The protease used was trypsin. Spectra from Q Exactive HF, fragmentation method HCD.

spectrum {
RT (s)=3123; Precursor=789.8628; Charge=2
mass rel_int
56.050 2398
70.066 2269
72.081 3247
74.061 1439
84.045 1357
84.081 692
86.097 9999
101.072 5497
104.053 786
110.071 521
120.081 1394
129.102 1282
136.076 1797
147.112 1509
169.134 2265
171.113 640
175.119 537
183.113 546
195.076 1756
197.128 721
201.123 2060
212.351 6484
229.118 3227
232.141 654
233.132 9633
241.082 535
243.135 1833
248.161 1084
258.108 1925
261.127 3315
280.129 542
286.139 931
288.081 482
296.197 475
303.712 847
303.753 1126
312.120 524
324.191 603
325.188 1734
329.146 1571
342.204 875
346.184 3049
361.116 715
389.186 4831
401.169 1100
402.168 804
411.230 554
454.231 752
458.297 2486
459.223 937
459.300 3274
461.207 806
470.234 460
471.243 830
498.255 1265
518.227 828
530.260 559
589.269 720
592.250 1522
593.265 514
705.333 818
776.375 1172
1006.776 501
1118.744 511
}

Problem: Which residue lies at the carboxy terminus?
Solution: Residue: arginine (R).

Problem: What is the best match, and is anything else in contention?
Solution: M(+15.99)LQEAVDALMDNGR (confidence 0.99)

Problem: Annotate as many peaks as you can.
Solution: 72.081 = imm. V; 84.045 = imm. E-H2O; 86.097 = imm. L/I; 101.072 = imm. Q; 104.053 = imm. M; 175.119 = y(1); 197.128 = b(2)-CH4SO; 232.141 = y(2); 233.132 = a(2); 261.127 = b(2); 286.139 = int AVD; 325.188 = b(3)-CH4SO; 329.146 = int QEA; 346.184 = y(3); 361.116 = int MDN; 389.186 = b(3); 454.231 = b(4)-CH4SO; 461.207 = y(4); 518.227 = b(4); 589.269 = b(5); 592.250 = y(5); 705.333 = y(6); 776.375 = y(7)

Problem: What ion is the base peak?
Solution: m/z 86.097: imm. L/I, the immonium ion of leucine or isoleucine.